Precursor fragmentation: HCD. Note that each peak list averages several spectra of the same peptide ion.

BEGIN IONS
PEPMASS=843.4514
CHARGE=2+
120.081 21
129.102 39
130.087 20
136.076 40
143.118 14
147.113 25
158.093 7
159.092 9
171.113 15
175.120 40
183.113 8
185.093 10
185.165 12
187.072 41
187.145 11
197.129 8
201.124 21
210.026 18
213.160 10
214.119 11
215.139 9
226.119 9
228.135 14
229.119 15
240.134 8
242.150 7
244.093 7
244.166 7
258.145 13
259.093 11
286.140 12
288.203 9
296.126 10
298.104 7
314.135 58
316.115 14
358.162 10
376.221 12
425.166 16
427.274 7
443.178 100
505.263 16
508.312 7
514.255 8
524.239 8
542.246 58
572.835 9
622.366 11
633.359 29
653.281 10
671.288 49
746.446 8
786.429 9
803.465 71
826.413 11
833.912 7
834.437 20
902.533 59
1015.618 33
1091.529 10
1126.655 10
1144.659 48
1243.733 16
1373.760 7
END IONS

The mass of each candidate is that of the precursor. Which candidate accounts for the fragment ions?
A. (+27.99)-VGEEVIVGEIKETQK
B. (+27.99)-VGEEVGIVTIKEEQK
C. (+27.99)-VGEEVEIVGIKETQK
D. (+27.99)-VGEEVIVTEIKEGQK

C, that is, (+27.99)-VGEEVEIVGIKETQK.

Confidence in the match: 0.99
Ion assignments:
129.102	y1-H2O
130.087	y1-NH3
143.118	internal-GI-CO
147.113	y1
171.113	internal-GI
185.093	b2
185.165	internal-IV-CO
187.072	internal-GE
201.124	internal-EV-CO
213.160	internal-IV
229.119	internal-EV
258.145	y2-NH3
259.093	internal-EE
286.140	a3
296.126	b3-H2O
298.104	internal-GEE-H2O
314.135	b3
316.115	internal-GEE
358.162	internal-EEV
376.221	y3
425.166	b4-H2O
443.178	b4
505.263	y4
508.312	y9(2+)
514.255	a5
524.239	b5-H2O
542.246	b5
572.835	y10(2+)
622.366	y11(2+)
633.359	y5
653.281	b6-H2O
671.288	b6
746.446	y6
803.465	y7
902.533	y8
1015.618	y9
1126.655	y10-H2O
1144.659	y10
1243.733	y11